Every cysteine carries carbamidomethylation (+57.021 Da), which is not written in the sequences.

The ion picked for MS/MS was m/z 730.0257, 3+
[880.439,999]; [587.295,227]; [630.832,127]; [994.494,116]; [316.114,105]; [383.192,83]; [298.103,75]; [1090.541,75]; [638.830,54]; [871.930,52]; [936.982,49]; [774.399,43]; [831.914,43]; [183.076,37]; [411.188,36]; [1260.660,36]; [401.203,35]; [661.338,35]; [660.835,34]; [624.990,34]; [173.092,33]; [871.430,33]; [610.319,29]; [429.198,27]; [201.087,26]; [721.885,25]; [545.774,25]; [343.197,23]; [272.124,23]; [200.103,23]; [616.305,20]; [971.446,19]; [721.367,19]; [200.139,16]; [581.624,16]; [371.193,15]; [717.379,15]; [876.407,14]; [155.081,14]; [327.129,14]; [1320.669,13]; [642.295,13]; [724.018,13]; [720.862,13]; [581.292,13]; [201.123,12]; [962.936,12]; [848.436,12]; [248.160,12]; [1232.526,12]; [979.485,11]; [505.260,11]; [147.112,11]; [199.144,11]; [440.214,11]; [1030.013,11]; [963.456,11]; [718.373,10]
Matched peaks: 147.11 [y1], 248.16 [y2], 505.26 [y4], 848.44 [y7], 1320.67 [y11], 660.84 [y11 2+], 717.38 [y12 2+], 774.40 [y13 2+], 831.91 [y14 2+], 880.44 [y15 2+], 936.98 [y16 2+], 624.99 [y16 3+], 994.49 [y17 2+], 1030.01 [y18 2+], 201.09 [b2], 316.11 [b3], 429.20 [b4], 871.43 [y15-H2O 2+], 871.93 [y15-NH3 2+], 183.08 [b2-H2O], 298.10 [b3-H2O], 411.19 [b4-H2O], 173.09 [a2], 401.20 [a4], 724.02 [prec-H2O 3+], 327.13 [internal PDN], 371.19 [internal IEQ], 440.21 [internal LPDN], 661.34 [y11 2+ isotope]
Possible sequences:
- EADLPDNITNEKTEIEQTK: near certain
Modifications: none
Molecular formula: C91H150N24O38
Precursor mass error: +0.4 ppm

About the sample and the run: Sample conditions: run type: standard. For these spectra the fragmentation method was HCD. Material: synthetic peptides.